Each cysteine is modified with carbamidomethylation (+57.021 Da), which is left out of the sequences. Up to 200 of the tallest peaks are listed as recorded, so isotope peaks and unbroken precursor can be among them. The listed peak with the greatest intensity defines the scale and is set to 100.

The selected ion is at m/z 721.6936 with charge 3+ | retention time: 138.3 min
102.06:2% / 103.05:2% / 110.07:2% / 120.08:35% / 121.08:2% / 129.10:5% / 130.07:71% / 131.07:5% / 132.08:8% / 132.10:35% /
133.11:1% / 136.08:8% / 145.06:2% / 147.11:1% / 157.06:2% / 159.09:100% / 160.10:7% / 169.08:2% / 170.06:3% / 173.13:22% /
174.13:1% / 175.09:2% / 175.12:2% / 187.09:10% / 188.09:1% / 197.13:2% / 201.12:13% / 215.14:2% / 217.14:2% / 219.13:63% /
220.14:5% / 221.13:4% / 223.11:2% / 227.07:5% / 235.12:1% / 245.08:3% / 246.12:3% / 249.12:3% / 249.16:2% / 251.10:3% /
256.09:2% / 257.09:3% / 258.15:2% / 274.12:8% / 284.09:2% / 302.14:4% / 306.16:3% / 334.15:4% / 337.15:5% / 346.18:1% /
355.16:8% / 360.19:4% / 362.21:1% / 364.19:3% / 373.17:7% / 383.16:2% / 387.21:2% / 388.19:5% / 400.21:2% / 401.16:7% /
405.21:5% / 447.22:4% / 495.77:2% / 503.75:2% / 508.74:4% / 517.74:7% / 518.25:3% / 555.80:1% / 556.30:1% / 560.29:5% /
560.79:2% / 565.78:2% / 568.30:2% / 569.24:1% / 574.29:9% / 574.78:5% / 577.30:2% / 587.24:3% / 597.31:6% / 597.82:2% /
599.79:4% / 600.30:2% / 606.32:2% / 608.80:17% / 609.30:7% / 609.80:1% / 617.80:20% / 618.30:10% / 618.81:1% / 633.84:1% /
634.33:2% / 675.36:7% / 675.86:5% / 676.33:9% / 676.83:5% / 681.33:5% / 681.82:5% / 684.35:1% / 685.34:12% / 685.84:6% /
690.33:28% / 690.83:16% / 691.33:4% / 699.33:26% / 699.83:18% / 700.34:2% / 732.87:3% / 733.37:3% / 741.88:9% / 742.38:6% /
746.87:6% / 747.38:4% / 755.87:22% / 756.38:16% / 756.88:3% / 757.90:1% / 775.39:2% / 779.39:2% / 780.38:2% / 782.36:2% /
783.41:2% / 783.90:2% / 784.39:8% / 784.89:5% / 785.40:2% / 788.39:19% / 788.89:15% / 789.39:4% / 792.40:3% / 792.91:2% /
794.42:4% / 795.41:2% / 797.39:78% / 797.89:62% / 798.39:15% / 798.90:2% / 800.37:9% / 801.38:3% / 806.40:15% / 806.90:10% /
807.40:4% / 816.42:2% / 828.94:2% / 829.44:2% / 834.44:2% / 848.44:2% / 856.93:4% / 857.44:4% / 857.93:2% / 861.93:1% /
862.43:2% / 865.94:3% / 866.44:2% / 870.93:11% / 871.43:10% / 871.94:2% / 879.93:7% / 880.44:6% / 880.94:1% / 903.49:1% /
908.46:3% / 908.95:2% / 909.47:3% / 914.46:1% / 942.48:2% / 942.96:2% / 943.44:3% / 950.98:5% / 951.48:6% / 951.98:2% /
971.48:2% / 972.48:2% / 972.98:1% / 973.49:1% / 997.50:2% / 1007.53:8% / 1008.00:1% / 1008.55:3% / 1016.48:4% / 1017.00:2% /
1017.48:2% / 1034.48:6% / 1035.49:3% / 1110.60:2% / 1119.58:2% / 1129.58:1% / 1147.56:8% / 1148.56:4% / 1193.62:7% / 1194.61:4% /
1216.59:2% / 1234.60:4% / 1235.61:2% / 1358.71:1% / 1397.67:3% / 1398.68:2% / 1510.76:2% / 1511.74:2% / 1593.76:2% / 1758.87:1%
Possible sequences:
- EDGVWGRPHLSYLTFWSL: secure
Monoisotopic mass: 2162.0585 Da
Matched intensity: 63%
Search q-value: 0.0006
Species: Mus musculus
Precursor neutral mass: 2162.059 Da
Order taken from the database: E1-D2, G3-V4, G6-R7, P8-H9
Fragment annotation: 132.10 (y1), 219.13 (y2), 405.21 (y3), 245.08 (b2), 401.16 (b4), 587.24 (b5), 800.37 (b7), 1034.48 (b9), 517.74 (b9++), 1147.56 (b10), 574.29 (b10++), 1234.60 (b11), 617.80 (b11++), 1397.67 (b12), 699.33 (b12++), 755.87 (b13++), 806.40 (b14++), 1758.87 (b15), 879.93 (b15++), 201.12 (y2-H2O), 387.21 (y3-H2O), 227.07 (b2-H2O), 284.09 (b3-H2O), 383.16 (b4-H2O), 569.24 (b5-H2O), 782.36 (b7-H2O), 508.74 (b9-H2O++), 1216.59 (b11-H2O), 608.80 (b11-H2O++), 690.33 (b12-H2O++), 746.87 (b13-H2O++), 797.39 (b14-H2O++), 870.93 (b15-H2O++), 102.06 (a1), 373.17 (a4), 197.13 (int. LT-H2O), 215.14 (int. LT), 221.13 (int. TF-CO), 223.11 (int. SY-CO), 235.12 (int. PH), 246.12 (int. WS-CO), 249.12 (int. TF), 251.10 (int. SY), 274.12 (int. WS), 346.18 (int. LSY-H2O), 362.21 (int. LTF), 364.19 (int. LSY), 400.21 (int. WGR), 110.07 (H immonium), 120.08 (F immonium), 136.08 (Y immonium), 159.09 (W immonium), 121.08 (F immonium isotope), 133.11 (y1 isotope), 160.10 (W immonium isotope), 220.14 (y2 isotope), 518.25 (b9++ isotope), 574.78 (b10++ isotope), 609.30 (b11-H2O++ isotope), 609.80 (b11-H2O++ 2nd isotope), 618.30 (b11++ isotope), 618.81 (b11++ 2nd isotope), 690.83 (b12-H2O++ isotope), 691.33 (b12-H2O++ 2nd isotope), 699.83 (b12++ isotope), 756.38 (b13++ isotope), 756.88 (b13++ 2nd isotope), 797.89 (b14-H2O++ isotope), 798.39 (b14-H2O++ 2nd isotope), 798.90 (b14-H2O++ 3rd isotope), 806.90 (b14++ isotope), 807.40 (b14++ 2nd isotope), 871.43 (b15-H2O++ isotope), 871.94 (b15-H2O++ 2nd isotope), 880.44 (b15++ isotope), 880.94 (b15++ 2nd isotope), 1035.49 (b9 isotope), 1148.56 (b10 isotope), 1235.61 (b11 isotope)

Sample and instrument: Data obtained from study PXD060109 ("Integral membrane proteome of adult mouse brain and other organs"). The sample was sourced from Mus musculus. For digestion, trypsin was used.